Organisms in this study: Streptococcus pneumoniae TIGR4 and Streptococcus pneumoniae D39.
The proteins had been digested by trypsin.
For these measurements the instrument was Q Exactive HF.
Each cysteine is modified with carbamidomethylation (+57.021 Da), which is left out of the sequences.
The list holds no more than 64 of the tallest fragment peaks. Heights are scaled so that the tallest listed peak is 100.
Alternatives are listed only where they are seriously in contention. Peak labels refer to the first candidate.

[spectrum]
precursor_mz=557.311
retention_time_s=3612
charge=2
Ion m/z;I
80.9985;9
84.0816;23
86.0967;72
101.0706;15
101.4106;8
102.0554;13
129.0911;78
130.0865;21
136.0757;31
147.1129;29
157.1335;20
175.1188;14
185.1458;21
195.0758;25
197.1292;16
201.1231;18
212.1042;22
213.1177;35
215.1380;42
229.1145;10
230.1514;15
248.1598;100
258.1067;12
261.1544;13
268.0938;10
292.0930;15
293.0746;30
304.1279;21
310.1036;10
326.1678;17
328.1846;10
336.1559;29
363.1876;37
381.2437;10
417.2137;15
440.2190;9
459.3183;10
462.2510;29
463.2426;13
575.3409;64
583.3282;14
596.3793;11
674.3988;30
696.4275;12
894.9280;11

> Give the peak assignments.
- imm. K-NH3, 84.0816
- imm. L/I, 86.0967
- y1-NH3, 130.0865
- y1, 147.1129
- b2-NH3, 195.0758
- b2, 212.1042
- y2-H2O, 230.1514
- y2, 248.1598
- b3-NH3, 310.1036
- int(DLV), 328.1846
- y3, 363.1876
- b4, 440.2190
- y4, 462.2510
- y5, 575.3409
- y6, 674.3988

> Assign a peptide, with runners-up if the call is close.
1) NPDLVLVDTK	high, 99%

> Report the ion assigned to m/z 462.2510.
m/z 462.2510 is assigned as y4, that is, the last 4 residues (VDTK), charge 1+.